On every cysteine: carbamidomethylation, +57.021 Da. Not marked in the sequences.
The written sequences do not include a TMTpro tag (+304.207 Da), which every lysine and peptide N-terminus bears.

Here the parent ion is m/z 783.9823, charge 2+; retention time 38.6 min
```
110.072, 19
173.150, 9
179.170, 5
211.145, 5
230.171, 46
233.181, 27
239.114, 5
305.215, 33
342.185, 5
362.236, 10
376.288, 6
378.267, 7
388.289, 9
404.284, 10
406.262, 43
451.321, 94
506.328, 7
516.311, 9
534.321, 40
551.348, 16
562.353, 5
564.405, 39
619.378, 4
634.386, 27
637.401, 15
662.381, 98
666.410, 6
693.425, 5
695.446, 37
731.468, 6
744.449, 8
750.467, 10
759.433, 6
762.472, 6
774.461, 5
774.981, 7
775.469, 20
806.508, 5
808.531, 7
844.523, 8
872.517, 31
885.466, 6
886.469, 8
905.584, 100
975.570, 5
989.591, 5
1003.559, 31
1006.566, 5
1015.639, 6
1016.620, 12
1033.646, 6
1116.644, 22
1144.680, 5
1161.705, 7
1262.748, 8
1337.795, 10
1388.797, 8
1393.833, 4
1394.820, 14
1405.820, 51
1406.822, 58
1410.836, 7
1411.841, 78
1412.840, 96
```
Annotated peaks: 905.58 (y5), 662.38 (b3), 451.32 (y1), 406.26 (b1), 534.32 (b2), 564.41 (y2), 695.45 (y3), 305.22 (intact tag), 872.52 (b5), 1003.56 (b6), 634.39 (a3), 1116.64 (b7), 775.47 (precursor-NH3++), 1016.62 (y6-NH3), 516.31 (b2-H2O), 844.52 (a5), 506.33 (a2), 378.27 (a1), 774.98 (precursor-H2O++), 1161.71 (y7), 808.53 (y4), 1033.65 (y6), 759.43 (b4), 1144.68 (y7-NH3), 342.19 (int(PLM)), 211.15 (int(PL)), 975.57 (a6)
Best hit: TQQPLMLK, probability 0.99
Modifications: only the fixed ones
Molecular formula: C58[13C]14H125N13[15N]4O18S
Calculated monoisotopic mass: 1565.9460 Da
Mass error: +2.6 ppm
Matched intensity: 54%
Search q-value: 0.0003
Species: Homo sapiens
Another precursor seems to contribute: GLTSVINQK, charge 2, m/z 784.49; its peaks: 693.43 (y3), 762.47 (b5), 806.51 (y4), 989.59 (b7)

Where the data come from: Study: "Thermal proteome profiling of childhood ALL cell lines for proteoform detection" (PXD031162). Sample origin: Homo sapiens. The sample: material: cells; health: childhood B cell precursor acute lymphoblastic leukemia; extract: soluble protein after heat treatment; fraction: 57. The protease here was trypsin. Data were collected with HCD fragmentation on Q Exactive HF.